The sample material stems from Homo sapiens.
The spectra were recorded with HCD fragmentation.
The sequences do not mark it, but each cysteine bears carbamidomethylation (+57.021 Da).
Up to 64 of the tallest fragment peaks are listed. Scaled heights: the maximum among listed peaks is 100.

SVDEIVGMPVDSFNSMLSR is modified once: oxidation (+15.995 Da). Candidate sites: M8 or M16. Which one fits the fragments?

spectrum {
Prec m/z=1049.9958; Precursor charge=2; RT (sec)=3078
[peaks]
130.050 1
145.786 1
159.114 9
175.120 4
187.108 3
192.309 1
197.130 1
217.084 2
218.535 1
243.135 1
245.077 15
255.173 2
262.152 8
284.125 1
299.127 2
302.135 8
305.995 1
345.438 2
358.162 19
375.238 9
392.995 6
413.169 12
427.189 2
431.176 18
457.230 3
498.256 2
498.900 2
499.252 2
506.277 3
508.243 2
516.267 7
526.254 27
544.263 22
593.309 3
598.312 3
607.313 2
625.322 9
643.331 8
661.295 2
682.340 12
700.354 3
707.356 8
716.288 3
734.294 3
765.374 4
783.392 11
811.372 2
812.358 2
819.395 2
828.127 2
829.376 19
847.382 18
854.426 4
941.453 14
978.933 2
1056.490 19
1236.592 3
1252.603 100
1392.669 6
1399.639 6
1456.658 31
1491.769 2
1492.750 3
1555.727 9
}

The modification is on M8: SVDEIVGM(ox)PVDSFNSMLSR. Ion(s) b8 at 847.382, y9 at 1056.490 and y11 at 1252.603: match for M8, no match for M16.

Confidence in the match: 99%
Marked peaks: a2 = 159.114, y1 = 175.120, b2 = 187.108, internal PV = 197.130, internal DE-28 = 217.084, internal EI = 243.135, internal DE = 245.077, y2 = 262.152, b3-18 = 284.125, b3 = 302.135, internal DEI = 358.162, y3 = 375.238, b4-18 = 413.169, b4 = 431.176, internal VDEI = 457.230, y4 = 506.277, a5 = 516.267, b5-18 = 526.254, b5 = 544.263, y5 = 593.309, b6-18 = 625.322, b6 = 643.331, b7-18 = 682.340, b7 = 700.354, y6 = 707.356, b8-64 = 783.392, a8 = 819.395, b8-18 = 829.376, b8 = 847.382, y7 = 854.426, y8 = 941.453, y9 = 1056.490, y11 = 1252.603, y13-64 = 1392.669, y12 = 1399.639, y13 = 1456.658, y14 = 1555.727